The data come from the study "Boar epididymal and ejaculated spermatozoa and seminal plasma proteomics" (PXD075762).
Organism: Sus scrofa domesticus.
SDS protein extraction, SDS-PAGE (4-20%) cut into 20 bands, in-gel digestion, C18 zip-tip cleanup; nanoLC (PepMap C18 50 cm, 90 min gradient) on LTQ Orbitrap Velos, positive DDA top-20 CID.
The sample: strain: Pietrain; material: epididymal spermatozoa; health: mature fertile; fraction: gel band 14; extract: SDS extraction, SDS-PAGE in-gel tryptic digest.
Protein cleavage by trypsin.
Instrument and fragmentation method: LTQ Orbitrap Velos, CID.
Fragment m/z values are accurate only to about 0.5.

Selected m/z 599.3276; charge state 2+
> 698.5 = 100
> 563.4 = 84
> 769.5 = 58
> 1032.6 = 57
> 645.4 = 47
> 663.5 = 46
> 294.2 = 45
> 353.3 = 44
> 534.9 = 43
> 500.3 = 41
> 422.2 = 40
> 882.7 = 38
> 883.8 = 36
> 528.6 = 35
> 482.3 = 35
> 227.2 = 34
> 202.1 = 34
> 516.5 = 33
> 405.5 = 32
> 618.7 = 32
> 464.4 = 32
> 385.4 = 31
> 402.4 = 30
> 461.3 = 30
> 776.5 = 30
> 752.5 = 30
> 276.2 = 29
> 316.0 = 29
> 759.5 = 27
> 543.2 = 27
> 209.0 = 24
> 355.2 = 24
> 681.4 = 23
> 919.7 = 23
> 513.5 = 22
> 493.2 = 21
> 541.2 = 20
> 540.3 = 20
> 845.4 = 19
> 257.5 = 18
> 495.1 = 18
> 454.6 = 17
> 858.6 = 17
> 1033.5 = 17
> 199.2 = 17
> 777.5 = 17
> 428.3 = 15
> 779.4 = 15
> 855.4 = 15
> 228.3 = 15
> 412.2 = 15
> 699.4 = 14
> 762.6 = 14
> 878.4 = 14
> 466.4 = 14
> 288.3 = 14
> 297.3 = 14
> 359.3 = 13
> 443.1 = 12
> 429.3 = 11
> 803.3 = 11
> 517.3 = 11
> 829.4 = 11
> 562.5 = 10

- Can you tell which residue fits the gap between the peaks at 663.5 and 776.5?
  The spacing comes out at 113.0. That corresponds to leucine or isoleucine (L/I), residue mass 113.1.

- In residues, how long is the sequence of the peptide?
  Its length is 10 residues.

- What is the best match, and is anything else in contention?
  SDILAYLKQF
Estimated confidence: 0.99

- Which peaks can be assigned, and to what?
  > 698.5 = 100 y5
> 563.4 = 84 none
> 769.5 = 58 y6
> 1032.6 = 57 b9
> 645.4 = 47 b6-H2O
> 663.5 = 46 b6
> 294.2 = 45 y2
> 353.3 = 44 none
> 534.9 = 43 none
> 500.3 = 41 b5
> 422.2 = 40 y3
> 882.7 = 38 y7
> 883.8 = 36 none
> 528.6 = 35 none
> 482.3 = 35 b5-H2O
> 227.2 = 34 none
> 202.1 = 34 none
> 516.5 = 33 none
> 405.5 = 32 none
> 618.7 = 32 none
> 464.4 = 32 none
> 385.4 = 31 y6(2+)
> 402.4 = 30 none
> 461.3 = 30 none
> 776.5 = 30 b7
> 752.5 = 30 y6-NH3
> 276.2 = 29 y2-H2O
> 316.0 = 29 b3
> 759.5 = 27 none
> 543.2 = 27 none
> 209.0 = 24 none
> 355.2 = 24 none
> 681.4 = 23 none
> 919.7 = 23 none
> 513.5 = 22 none
> 493.2 = 21 none
> 541.2 = 20 none
> 540.3 = 20 none
> 845.4 = 19 none
> 257.5 = 18 none
> 495.1 = 18 none
> 454.6 = 17 none
> 858.6 = 17 none
> 1033.5 = 17 b9+i
> 199.2 = 17 none
> 777.5 = 17 b7+i
> 428.3 = 15 none
> 779.4 = 15 none
> 855.4 = 15 none
> 228.3 = 15 none
> 412.2 = 15 none
> 699.4 = 14 y5+i
> 762.6 = 14 none
> 878.4 = 14 none
> 466.4 = 14 none
> 288.3 = 14 a3
> 297.3 = 14 none
> 359.3 = 13 none
> 443.1 = 12 none
> 429.3 = 11 none
> 803.3 = 11 none
> 517.3 = 11 none
> 829.4 = 11 none
> 562.5 = 10 none

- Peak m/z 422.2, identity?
  The peak at m/z 422.2 belongs to y3, i.e. the last 3 residues (KQF), charge 1+.

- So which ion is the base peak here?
  mz=698.5; ion=y5; description=the last 5 residues (YLKQF), charge 1+